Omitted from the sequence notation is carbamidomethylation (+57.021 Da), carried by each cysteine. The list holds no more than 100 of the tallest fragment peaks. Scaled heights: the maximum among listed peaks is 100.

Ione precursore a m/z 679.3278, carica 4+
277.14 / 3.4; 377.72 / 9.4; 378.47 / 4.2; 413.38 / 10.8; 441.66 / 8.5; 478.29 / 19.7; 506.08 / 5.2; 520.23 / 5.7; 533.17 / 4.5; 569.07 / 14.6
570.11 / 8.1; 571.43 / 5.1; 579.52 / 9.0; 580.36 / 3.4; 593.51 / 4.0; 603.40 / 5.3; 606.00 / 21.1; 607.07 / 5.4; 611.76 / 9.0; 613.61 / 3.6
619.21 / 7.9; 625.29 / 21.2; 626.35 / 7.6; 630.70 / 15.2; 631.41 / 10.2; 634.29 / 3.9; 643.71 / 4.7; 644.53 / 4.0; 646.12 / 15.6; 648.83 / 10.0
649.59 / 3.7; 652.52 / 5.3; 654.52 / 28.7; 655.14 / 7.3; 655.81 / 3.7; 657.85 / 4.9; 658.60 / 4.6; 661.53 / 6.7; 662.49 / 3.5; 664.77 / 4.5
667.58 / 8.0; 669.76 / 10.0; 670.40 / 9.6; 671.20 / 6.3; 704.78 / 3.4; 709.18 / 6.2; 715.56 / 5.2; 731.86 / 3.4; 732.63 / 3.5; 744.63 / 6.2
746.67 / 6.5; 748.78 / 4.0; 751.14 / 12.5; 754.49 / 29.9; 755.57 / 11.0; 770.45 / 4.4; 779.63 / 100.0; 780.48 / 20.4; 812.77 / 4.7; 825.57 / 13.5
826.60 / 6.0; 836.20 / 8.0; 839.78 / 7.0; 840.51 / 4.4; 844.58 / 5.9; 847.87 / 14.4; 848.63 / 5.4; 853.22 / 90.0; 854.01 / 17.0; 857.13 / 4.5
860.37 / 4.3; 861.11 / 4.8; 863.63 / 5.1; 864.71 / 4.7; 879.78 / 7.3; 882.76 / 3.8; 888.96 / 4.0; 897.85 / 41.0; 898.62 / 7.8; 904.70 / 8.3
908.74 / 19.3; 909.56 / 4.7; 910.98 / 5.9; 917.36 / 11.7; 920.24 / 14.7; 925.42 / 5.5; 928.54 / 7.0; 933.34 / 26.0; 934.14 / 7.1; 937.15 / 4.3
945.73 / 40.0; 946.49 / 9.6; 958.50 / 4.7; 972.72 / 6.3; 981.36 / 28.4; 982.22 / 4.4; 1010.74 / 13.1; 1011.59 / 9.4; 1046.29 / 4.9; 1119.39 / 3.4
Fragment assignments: y(5) = 593.51 | y(13)^2 = 751.14 | y(14)^2 = 779.63 | y(15)^2 = 853.22 | y(16)^2 = 917.36 | y(17)^2 = 945.73 | y(18)^2 = 981.36 | y(18)^3 = 654.52 | b(5) = 478.29 | b(6) = 625.29 | b(7) = 754.49 | b(7)^2 = 377.72 | b(8) = 825.57 | b(8)^2 = 413.38 | b(10) = 1010.74 | b(11)^2 = 579.52 | b(6) 13C = 626.35 | b(7) 13C = 755.57 | b(8) 13C = 826.60 | b(10) 13C = 1011.59
Potential peptides:
#1 HAAVVFEAGQFGADQHYGHVAFVEK | probable
PTMs: none | Chemical formula: C125H176N34O35 | Calculated mass: 2713.3037 Da | Cleavages seen: 9 of 24 | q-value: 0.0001 | Species: Staphylococcus aureus | Precursor neutral mass: 2713.282 Da

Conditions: This sample is of Staphylococcus aureus subsp. aureus str. Newman origin. Conditions of this sample: strain: Newman; material: cells; medium: chemically defined medium without methionine; treatment: methionine addition after methionine deprivation; dose: 10 mM methionine; time: 240 min after methionine addition; method: Orbitrap Elite, label-free. The protease used was trypsin. For these spectra the fragmentation method was CID. Fragment masses are of low resolution, good to about 0.5 m/z.